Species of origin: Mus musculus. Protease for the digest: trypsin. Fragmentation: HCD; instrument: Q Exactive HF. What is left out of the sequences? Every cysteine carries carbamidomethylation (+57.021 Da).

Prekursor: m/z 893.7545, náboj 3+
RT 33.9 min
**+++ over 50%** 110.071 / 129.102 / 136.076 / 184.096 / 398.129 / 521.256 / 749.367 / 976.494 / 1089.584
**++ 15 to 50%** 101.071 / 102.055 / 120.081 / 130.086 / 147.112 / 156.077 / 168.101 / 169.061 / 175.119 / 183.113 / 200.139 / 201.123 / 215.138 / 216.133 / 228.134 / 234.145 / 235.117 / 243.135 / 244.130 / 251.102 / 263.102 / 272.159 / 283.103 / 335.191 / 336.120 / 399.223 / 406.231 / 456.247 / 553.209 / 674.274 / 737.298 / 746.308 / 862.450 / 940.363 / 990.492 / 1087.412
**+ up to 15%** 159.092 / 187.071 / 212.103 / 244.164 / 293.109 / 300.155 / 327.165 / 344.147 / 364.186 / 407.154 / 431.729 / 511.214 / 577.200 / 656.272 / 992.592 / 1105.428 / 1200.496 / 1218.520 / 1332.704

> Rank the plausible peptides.
EGNDLYHEM(+15.99)IESGVINLK(+100.02)DATSK (0.99)

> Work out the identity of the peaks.
147.11 (y1 +K), 234.15 (y2 +S), 335.19 (y3 +T), 168.10 (y3²⁺), 406.23 (y4 +A), 521.26 (y5 +D), 749.37 (y6 +K(+100.02)), 862.45 (y7 +L), 431.73 (y7²⁺), 976.49 (y8 +N), 1089.58 (y9 +I), 1332.70 (y12 +SGV), 187.07 (b2 +EG), 1105.43 (b9), 553.21 (b9²⁺), 1218.52 (b10 +I), 674.27 (b11²⁺ +E), 746.31 (b13²⁺ +SG), 129.10 (y1-H2O), 130.09 (y1-NH3), 216.13 (y2-H2O), 159.09 (y3-H2O²⁺), 169.06 (b2-H2O), 283.10 (b3-H2O), 398.13 (b4-H2O), 511.21 (b5-H2O), 1087.41 (b9-H2O), 1200.50 (b10-H2O), 737.30 (b13-H2O²⁺), 102.06 (a1), 200.14 (int(IN-CO)), 215.14 (int(IE-CO)), 228.13 (int(IN)), 243.14 (int(IE)), 244.13 (int(SGV)), 344.15 (int(K(+100.02)D)), 456.25 (int(NLK(+100.02))), 110.07 (immonium H), 136.08 (immonium Y)

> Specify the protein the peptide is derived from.
ATP synthase F(1) complex catalytic subunit beta, mitochondrial (Atp5f1b, P56480), residues 242 to 264.

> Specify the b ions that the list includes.
b2, b9, b10, b11 and b13.

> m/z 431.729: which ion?
It is y7²⁺ at m/z 431.729: the last 7 residues (LKDATSK), charge 2+.